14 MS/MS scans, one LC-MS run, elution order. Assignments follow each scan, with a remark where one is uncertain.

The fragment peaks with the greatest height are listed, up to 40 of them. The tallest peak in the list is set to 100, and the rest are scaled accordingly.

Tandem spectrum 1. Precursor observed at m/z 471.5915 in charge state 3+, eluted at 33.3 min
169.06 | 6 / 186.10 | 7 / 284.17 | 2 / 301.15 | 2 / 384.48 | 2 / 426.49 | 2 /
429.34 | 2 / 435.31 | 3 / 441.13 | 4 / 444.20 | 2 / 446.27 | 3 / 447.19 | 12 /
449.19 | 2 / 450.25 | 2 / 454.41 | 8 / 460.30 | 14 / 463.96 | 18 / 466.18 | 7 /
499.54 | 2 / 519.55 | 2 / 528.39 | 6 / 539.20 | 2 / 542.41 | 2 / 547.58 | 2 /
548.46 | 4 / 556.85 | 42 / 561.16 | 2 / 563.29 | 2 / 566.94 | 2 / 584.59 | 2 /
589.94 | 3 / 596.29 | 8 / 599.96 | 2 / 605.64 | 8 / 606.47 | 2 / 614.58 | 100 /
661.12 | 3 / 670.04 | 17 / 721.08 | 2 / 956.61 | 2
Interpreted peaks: {"435.31": "y7++", "463.96": "y8++ +G", "528.39": "y9++ +E", "556.85": "y10++ +G", "614.58": "y11++ +D", "186.10": "b2 +GQ", "519.55": "y9-H2O++", "169.06": "b2-NH3", "284.17": "b3-NH3", "605.64": "y11-H2O++ or y11-NH3++"}
Suggested sequence: GQDGEGTLRKVPR
Confidence in the match: 0.99
Calculated monoisotopic mass: 1411.7532 Da
Organism: Pogona vitticeps
Residues the ladder does not order: G1-Q2, T7-R13

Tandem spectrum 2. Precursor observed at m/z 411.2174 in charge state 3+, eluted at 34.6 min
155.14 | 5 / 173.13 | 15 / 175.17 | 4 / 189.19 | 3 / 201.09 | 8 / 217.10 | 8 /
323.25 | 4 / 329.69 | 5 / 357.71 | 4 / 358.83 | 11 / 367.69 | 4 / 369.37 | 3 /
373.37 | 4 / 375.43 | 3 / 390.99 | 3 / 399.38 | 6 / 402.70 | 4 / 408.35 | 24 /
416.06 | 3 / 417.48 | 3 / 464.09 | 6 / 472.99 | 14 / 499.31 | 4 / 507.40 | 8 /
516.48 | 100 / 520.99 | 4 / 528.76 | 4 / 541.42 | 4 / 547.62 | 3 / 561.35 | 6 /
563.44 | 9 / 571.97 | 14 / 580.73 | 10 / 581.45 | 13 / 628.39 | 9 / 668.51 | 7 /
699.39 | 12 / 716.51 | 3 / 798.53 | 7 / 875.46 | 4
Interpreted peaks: {"175.17": "y1 +R", "323.25": "y5++", "716.51": "y6 +A", "358.83": "y6++", "408.35": "y7++ +V", "472.99": "y8++ +E", "516.48": "y9++ +S", "580.73": "y10++ +E", "201.09": "b2 +AE", "541.42": "y4-NH3", "628.39": "y5-NH3", "699.39": "y6-NH3", "571.97": "y10-H2O++", "173.13": "a2"}
Suggested sequence: AESEVASLNRR
Confidence in the match: 0.99
Calculated monoisotopic mass: 1230.6317 Da
Organism: Pogona vitticeps
Residues the ladder does not order: S7-R10

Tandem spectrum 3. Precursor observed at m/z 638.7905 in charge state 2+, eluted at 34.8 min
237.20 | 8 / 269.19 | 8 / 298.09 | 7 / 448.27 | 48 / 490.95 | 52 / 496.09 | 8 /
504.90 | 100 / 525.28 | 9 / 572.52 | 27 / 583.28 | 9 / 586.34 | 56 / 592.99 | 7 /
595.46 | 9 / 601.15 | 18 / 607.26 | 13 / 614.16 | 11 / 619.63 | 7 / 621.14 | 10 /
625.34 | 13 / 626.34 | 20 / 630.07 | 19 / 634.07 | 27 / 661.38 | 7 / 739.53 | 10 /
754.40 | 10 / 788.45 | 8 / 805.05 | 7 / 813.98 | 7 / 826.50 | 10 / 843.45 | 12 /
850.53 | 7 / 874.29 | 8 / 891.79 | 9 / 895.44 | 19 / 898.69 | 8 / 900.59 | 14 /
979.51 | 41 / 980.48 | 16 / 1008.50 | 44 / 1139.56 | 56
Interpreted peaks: {"269.19": "y2 +YS", "496.09": "y4 +NI", "850.53": "y7 +RPT", "979.51": "y8 +E", "1139.56": "y9 +C(cam)", "298.09": "b2 +HC(cam)", "583.28": "b4 +ER", "895.44": "b7 +PTN", "448.27": "b7++", "1008.50": "b8 +I", "504.90": "b8++", "586.34": "b9++ +Y", "630.07": "p-H2O++", "980.48": "y8 iso1"}
Suggested sequence: HC(cam)ERPTNIYS
Confidence in the match: 0.99
Calculated monoisotopic mass: 1275.5666 Da
Organism: Pogona vitticeps
Residues the ladder does not order: P5-T6

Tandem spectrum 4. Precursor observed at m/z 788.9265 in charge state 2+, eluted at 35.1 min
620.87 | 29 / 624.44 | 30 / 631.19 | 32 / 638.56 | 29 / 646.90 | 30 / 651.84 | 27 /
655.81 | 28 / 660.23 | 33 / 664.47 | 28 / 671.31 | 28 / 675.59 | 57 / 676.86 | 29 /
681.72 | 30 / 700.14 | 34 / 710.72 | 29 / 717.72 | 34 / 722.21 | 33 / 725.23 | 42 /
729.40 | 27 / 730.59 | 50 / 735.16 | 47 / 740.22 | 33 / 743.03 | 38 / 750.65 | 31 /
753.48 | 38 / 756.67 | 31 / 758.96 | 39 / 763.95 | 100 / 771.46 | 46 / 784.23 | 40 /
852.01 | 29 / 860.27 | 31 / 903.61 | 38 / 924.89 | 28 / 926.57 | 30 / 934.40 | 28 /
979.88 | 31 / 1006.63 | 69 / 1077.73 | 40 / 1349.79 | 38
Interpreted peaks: {"1006.63": "y8", "1077.73": "y9 +A", "1349.79": "y12 +SNA", "675.59": "y12++"}
Suggested sequence: NISNAAPTKETFKR
Confidence in the match: 0.60
Alternatives: another sequence or form 0.40

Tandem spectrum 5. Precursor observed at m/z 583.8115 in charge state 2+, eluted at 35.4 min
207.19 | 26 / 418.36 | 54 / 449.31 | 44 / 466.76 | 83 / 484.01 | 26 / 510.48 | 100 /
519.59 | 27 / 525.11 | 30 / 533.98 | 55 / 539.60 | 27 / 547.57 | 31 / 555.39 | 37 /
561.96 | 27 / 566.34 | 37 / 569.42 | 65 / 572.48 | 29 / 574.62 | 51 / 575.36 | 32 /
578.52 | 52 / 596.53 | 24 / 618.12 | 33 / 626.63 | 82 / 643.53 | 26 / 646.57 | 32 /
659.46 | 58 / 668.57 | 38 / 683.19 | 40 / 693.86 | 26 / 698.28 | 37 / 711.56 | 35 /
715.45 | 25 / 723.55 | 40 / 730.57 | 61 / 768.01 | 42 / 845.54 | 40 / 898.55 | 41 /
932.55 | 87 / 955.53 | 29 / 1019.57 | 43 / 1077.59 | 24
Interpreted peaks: {"572.48": "y5", "659.46": "y6 +S", "730.57": "y7 +A", "845.54": "y8 +D", "932.55": "y9 +S", "466.76": "y9++", "1019.57": "y10 +S", "510.48": "y10++", "207.19": "a2", "574.62": "p-H2O++"}
Suggested sequence: FSSDASKVVAR
Confidence in the match: 0.99
Calculated monoisotopic mass: 1165.6091 Da
Organism: Pogona vitticeps
Residues the ladder does not order: K7-R11

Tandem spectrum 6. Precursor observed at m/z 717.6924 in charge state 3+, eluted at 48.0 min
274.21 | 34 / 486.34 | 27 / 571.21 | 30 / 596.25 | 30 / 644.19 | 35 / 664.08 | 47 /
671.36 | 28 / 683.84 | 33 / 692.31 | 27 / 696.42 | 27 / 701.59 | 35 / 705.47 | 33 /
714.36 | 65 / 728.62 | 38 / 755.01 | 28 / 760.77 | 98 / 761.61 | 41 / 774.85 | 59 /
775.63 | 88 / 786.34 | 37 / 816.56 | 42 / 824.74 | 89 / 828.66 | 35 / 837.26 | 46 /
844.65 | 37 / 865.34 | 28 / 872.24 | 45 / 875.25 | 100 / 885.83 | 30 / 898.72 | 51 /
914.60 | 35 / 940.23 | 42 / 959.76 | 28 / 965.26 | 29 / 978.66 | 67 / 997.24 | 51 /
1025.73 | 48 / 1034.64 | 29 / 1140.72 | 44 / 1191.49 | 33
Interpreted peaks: {"705.47": "y7", "644.19": "y12++", "701.59": "y13++ +D", "774.85": "y14++ +F", "824.74": "y15++ +V", "875.25": "y16++ +T", "997.24": "y18++ +DE", "1025.73": "y19++ +G", "274.21": "b3 +TGD", "865.34": "b8", "872.24": "b16++", "965.26": "b18++ +SV", "692.31": "y13-H2O++", "486.34": "b5-H2O"}
Suggested sequence: TGDETVFDRPKEAPAKSVFG
Confidence in the match: 0.99
Calculated monoisotopic mass: 2150.0644 Da
Organism: Pogona vitticeps
Residues the ladder does not order: R9-A13, P14-K16, S17-V18, F19-G20

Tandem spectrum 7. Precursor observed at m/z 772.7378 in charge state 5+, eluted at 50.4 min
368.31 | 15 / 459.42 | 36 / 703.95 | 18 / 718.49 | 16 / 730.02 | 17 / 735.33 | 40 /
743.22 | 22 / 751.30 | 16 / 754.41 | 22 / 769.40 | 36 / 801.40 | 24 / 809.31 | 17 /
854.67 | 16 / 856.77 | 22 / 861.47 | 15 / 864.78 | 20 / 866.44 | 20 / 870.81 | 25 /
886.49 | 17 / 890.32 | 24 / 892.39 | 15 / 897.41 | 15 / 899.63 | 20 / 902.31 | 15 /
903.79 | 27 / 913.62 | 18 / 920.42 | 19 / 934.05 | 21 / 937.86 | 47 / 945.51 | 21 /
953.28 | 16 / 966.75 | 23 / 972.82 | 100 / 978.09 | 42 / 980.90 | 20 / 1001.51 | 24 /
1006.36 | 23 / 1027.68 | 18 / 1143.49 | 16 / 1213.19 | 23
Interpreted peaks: {"1006.36": "y7", "1143.49": "y8 +H", "801.40": "y12++", "978.09": "y15++ +SHE", "1027.68": "y16++ +V", "1213.19": "y20++", "809.31": "y20+++", "972.82": "y25+++", "735.33": "b6", "368.31": "b6++", "945.51": "b8 +PI", "854.67": "b16++", "718.49": "b13++ or y17+++", "769.40": "p-H2O^5"}
Suggested sequence: C(cam)SGC(cam)RNPITGFGKGTNVVSHEGQSWHDYC(cam)FNC(cam)K
Confidence in the match: 0.90
Calculated monoisotopic mass: 3858.6508 Da
Organism: Pogona vitticeps
Residues the ladder does not order: C1-N6, P7-I8, T9-K13, G14-N16, S19-E21, G22-W25, D27-K33

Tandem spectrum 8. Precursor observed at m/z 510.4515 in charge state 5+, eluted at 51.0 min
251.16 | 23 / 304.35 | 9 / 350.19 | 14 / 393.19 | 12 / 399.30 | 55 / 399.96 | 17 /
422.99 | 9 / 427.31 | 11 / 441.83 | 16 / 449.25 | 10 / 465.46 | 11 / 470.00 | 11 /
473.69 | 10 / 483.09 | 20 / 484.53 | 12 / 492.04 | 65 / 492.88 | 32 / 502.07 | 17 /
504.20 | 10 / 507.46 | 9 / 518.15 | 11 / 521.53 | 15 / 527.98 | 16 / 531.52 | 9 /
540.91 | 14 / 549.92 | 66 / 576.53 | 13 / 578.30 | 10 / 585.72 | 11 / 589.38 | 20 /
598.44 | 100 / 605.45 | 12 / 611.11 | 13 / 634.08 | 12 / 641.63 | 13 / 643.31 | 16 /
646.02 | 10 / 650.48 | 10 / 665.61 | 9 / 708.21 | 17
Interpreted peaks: {"549.92": "y8++", "598.44": "y9++ +P", "251.16": "b2 +LH", "350.19": "b3 +V", "449.25": "b4 +V", "578.30": "b5 +E", "427.31": "b7++ +KF", "605.45": "b11++", "634.08": "b12++ +G"}
Suggested sequence: LHVVEKFLADGGSPDTC(cam)DEFRR
Confidence in the match: 0.99
Calculated monoisotopic mass: 2547.2176 Da
Organism: Pogona vitticeps
Residues the ladder does not order: L1-H2, K6-F7, L8-G11, D15-R22

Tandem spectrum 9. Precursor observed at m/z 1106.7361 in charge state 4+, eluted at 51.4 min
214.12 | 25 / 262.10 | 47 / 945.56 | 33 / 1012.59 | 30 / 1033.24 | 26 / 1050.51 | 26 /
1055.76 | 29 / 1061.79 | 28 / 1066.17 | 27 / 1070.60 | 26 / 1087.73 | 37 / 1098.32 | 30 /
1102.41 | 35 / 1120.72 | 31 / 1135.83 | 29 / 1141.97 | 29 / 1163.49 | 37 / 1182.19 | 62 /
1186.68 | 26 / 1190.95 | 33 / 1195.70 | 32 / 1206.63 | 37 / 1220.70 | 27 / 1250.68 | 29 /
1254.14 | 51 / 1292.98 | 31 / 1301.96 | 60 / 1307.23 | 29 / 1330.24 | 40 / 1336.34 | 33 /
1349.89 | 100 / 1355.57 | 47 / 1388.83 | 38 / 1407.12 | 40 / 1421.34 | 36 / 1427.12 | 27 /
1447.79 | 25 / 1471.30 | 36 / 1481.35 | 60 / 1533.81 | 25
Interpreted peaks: {"262.10": "y2 +DQ", "1061.79": "y18++", "945.56": "b17++", "1033.24": "b29+++", "1250.68": "b33+++", "1336.34": "b35+++ +EE", "1355.57": "b36+++ +G", "1050.51": "b8-H2O", "1471.30": "b28-H2O++", "214.12": "a2", "1533.81": "a13", "1447.79": "b12-NH3 or y11-H2O", "1102.41": "p-H2O++++"}
Suggested sequence: QIYDPKYC(cam)PQGNPGEAANAARNVDGNSAHYYYYEEGVDQ
Confidence in the match: 0.90
Calculated monoisotopic mass: 4422.9149 Da
Organism: Pogona vitticeps
Residues the ladder does not order: Q1-A17, N18-R21, N22-H29, D38-Q39

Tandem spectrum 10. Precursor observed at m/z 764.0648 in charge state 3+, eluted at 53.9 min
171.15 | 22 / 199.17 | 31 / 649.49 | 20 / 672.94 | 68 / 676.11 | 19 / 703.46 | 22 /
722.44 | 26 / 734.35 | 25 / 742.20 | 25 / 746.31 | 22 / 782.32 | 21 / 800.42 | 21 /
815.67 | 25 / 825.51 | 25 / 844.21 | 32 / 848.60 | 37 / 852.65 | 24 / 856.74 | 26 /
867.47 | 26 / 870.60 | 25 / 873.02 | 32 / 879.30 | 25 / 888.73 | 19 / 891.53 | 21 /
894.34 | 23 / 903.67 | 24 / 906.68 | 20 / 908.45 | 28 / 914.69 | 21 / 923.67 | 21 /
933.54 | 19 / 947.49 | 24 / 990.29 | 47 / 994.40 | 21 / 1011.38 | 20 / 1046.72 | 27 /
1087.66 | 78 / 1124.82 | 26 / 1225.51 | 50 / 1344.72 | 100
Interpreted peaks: {"703.46": "y6", "903.67": "y8 +SL", "1087.66": "y10 +PS", "1344.72": "y12 +PC(cam)", "672.94": "y12++", "722.44": "y13++ +V", "844.21": "y15++ +ED", "908.45": "y16++ +Q", "990.29": "y17++ +Y", "1046.72": "y18++ +I", "199.17": "b2 +VV", "171.15": "a2"}
Suggested sequence: VVIYQEDVPC(cam)PSSLSVVKDR
Confidence in the match: 0.90
Calculated monoisotopic mass: 2289.1675 Da
Organism: Pogona vitticeps
Residues the ladder does not order: E6-D7, P9-C10, P11-S12, S13-L14, S15-R20

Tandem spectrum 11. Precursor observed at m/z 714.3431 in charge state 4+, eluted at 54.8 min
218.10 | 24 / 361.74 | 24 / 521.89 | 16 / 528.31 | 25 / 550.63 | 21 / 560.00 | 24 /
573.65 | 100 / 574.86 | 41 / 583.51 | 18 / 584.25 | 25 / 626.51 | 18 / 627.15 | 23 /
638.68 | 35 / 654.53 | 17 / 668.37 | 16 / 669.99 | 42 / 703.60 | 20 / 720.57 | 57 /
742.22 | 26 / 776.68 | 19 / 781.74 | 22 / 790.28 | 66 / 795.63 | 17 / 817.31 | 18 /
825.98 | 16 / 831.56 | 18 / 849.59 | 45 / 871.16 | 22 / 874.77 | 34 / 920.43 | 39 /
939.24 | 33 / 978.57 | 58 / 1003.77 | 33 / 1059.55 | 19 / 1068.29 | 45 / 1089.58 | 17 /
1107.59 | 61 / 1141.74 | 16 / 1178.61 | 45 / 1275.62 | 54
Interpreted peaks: {"573.65": "y5", "720.57": "y6 +F", "849.59": "y7 +E", "978.57": "y8 +E", "1107.59": "y9 +E", "1178.61": "y10 +A", "1275.62": "y11 +P", "638.68": "y11++", "871.16": "y22+++", "654.53": "b6", "1059.55": "b9 +NKY", "790.28": "b13++", "560.00": "b14+++ +P", "874.77": "b15++ +A", "583.51": "b15+++", "939.24": "b16++ +E", "1003.77": "b17++ +E", "1068.29": "b18++ +E", "1141.74": "b19++ +F", "831.56": "y7-H2O", "1089.58": "y9-H2O", "781.74": "b13-H2O++", "626.51": "a6 or b16+++"}
Suggested sequence: PFGNTHNKYKMNFPAEEEFPDLTK
Confidence in the match: 0.90
Calculated monoisotopic mass: 2853.3432 Da
Organism: Pogona vitticeps
Residues the ladder does not order: P1-F2, G3-H6, N7-Y9, K10-F13, P20-K24

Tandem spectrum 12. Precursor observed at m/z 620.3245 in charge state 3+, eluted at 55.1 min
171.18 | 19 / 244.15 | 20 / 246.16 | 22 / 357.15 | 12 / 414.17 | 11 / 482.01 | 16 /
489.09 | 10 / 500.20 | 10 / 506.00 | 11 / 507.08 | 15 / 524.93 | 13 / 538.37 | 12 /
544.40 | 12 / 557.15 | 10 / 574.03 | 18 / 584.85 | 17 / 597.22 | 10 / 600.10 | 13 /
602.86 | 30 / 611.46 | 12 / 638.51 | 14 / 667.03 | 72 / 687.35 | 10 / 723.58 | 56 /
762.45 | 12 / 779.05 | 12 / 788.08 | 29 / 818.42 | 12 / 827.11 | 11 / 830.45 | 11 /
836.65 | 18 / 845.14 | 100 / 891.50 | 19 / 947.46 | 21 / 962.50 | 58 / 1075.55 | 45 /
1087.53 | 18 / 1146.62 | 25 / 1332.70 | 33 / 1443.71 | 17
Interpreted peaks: {"246.16": "y2 +VK", "762.45": "y6", "891.50": "y7 +E", "962.50": "y8 +A", "482.01": "y8++", "1075.55": "y9 +I", "538.37": "y9++", "1146.62": "y10 +A", "574.03": "y10++", "638.51": "y11++ +E", "1332.70": "y12 +G", "667.03": "y12++", "723.58": "y13++ +L", "788.08": "y14++ +E", "845.14": "y15++ +N", "171.18": "b2 +AV", "414.17": "b4 +NE", "357.15": "b7++ +LGE", "779.05": "y14-H2O++"}
Suggested sequence: AVNELGEAIAEC(cam)KLDVK
Confidence in the match: 0.99
Calculated monoisotopic mass: 1857.9506 Da
Organism: Pogona vitticeps
Residues the ladder does not order: A1-V2, C12-D15, V16-K17

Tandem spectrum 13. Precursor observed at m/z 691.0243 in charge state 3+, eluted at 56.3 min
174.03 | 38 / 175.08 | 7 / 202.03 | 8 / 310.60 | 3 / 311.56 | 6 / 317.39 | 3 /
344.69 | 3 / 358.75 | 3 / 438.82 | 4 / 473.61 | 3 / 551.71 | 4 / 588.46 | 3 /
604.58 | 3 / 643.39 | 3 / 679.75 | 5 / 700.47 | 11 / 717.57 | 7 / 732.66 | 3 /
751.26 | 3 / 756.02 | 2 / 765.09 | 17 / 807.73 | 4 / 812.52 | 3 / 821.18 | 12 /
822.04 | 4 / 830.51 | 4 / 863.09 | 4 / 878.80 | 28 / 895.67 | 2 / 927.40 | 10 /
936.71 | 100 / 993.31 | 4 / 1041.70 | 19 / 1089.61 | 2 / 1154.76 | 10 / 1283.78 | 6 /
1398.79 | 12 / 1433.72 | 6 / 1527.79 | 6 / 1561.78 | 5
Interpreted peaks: {"679.75": "y5", "807.73": "y6 +Q", "1041.70": "y8 +YA", "1154.76": "y9 +L", "1283.78": "y10 +E", "1398.79": "y11 +D", "1527.79": "y12 +E", "821.18": "y13++ +L", "878.80": "y14++ or y7", "927.40": "y15-H2O++ or y15-NH3++"}
Suggested sequence: SIDDLEDELYAQKLKYK
Confidence in the match: 0.99
Calculated monoisotopic mass: 2070.0521 Da
Organism: Pogona vitticeps
Residues the ladder does not order: S1-D4, Y10-A11, K13-K17

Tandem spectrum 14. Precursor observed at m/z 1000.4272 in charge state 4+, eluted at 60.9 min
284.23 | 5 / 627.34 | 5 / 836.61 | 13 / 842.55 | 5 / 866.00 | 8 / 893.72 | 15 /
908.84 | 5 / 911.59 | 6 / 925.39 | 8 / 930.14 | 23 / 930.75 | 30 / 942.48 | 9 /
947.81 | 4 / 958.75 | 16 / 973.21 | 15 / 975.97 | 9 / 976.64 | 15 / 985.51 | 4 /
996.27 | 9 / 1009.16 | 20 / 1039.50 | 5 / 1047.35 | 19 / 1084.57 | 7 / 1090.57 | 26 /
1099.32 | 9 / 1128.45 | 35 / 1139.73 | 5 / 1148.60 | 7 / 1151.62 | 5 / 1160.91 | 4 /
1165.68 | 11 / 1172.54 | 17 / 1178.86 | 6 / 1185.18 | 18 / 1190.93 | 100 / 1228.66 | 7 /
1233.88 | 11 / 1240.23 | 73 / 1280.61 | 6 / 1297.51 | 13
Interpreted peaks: {"627.34": "y4", "911.59": "y7 +NAV", "1039.50": "y8 +Q", "1297.51": "y10 +EE", "1099.32": "b18++", "1148.60": "b19++ +V", "1228.66": "b20++ +C(cam)", "1151.62": "y9-NH3", "1190.93": "y29-H2O+++", "1139.73": "b19-H2O++", "996.27": "p-H2O++++"}
Suggested sequence: SWHPEEFNC(cam)AYC(cam)KTSLADVC(cam)FVEEQNAVYC(cam)ER
Confidence in the match: 0.90
Calculated monoisotopic mass: 3997.6804 Da
Organism: Pogona vitticeps
Residues the ladder does not order: S1-D18, F21-V22, N26-V28, Y29-R32

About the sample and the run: The sample originates from Pogona vitticeps. Enzymatic digestion was performed using trypsin. For these measurements the instrument was Orbitrap Fusion Lumos. Low-resolution MS/MS; allow 0.5 m/z on fragment masses.